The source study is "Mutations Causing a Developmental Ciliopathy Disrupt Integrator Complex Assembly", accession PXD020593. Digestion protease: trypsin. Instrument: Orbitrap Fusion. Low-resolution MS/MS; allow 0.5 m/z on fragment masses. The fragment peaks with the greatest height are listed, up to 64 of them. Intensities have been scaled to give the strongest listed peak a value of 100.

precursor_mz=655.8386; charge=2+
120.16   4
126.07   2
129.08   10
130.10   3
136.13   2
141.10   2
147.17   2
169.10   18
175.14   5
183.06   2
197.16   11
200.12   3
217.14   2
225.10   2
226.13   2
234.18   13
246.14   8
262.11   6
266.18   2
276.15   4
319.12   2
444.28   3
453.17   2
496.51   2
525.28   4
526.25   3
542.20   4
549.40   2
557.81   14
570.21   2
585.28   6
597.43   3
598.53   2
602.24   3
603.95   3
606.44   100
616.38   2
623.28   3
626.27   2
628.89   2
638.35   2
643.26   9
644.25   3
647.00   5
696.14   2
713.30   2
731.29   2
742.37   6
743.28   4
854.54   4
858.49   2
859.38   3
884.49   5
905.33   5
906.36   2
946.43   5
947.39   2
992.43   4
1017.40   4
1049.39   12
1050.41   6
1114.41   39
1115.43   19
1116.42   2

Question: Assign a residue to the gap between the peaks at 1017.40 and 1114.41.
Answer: It works out to 97.01, which fits proline (P) (residue mass 97.05).

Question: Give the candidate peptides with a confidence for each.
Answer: VPPASQEINEAR
Confidence: firm, 99%

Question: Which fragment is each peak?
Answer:
| m/z | ion |
|---|---|
| 175.14 | y1 +R |
| 246.14 | y2 +A |
| 602.24 | y5 +INE |
| 731.29 | y6 +E |
| 859.38 | y7 +Q |
| 946.43 | y8 +S |
| 1017.40 | y9 +A |
| 1114.41 | y10 +P |
| 557.81 | y10++ |
| 606.44 | y11++ +P |
| 197.16 | b2 +VP |
| 585.28 | y5-NH3 |
| 713.30 | y6-H2O |
| 276.15 | b3-H2O |
| 169.10 | a2 |
| 266.18 | a3 |
| 647.00 | prec-H2O++ |
| 947.39 | y8 13C |
| 1115.43 | y10 13C |

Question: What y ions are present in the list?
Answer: y1, y2, y5, y6, y7, y8, y9, y10 and y11.

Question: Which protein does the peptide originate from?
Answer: Acinus, isoform A (Acn, Q9VJ12, Drosophila melanogaster), residues 54 to 65.

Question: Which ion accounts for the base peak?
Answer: Ion y11++ is the peak at m/z 606.44: the last 11 residues (PPASQEINEAR), charge 2+.

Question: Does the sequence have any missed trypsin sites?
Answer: No site was missed.